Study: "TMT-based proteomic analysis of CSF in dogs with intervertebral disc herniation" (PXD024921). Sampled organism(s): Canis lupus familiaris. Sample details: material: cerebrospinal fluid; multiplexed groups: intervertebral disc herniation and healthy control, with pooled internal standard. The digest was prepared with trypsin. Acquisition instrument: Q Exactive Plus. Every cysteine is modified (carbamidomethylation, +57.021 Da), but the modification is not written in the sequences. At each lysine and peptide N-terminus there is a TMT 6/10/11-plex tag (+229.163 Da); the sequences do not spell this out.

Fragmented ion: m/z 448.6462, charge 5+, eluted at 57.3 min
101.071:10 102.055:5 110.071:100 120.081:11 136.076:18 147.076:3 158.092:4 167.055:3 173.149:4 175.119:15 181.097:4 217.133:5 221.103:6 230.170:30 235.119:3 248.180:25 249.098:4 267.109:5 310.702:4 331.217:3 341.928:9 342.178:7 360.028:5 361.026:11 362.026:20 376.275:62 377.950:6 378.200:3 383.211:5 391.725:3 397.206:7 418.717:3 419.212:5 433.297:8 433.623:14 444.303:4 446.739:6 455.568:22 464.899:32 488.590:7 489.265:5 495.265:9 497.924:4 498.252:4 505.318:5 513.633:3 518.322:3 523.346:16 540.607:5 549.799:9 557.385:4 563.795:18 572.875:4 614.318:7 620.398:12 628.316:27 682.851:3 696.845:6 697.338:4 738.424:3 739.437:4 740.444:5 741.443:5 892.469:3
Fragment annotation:
  376.275 y(1)+ +K
  523.346 y(2)+ +F
  620.398 y(3)+ +P
  310.702 y(3)++
  397.206 b(4)++
  892.469 b(5)+ +V
  446.739 b(5)++
  495.265 b(6)++ +P
  563.795 b(7)++ +H
  628.316 b(8)++ +E
  419.212 b(8)+++
  696.845 b(9)++ +H
  464.899 b(9)+++
  497.924 b(10)+++ +V
  540.607 b(11)+++ +Q
  235.119 internal-PH
  249.098 internal-HE-H2O
  267.109 internal-HE
  101.071 Imm-Q
  102.055 Imm-E
  110.071 Imm-H
  120.081 Imm-F
  136.076 Imm-Y
  230.170 tag ion
ID: DRYEVPHEHVQPFK (near certain, 99%)
Mods: only the fixed ones | Backbone bonds with an ion: 10 of 13 | Observed mass: 2238.195 Da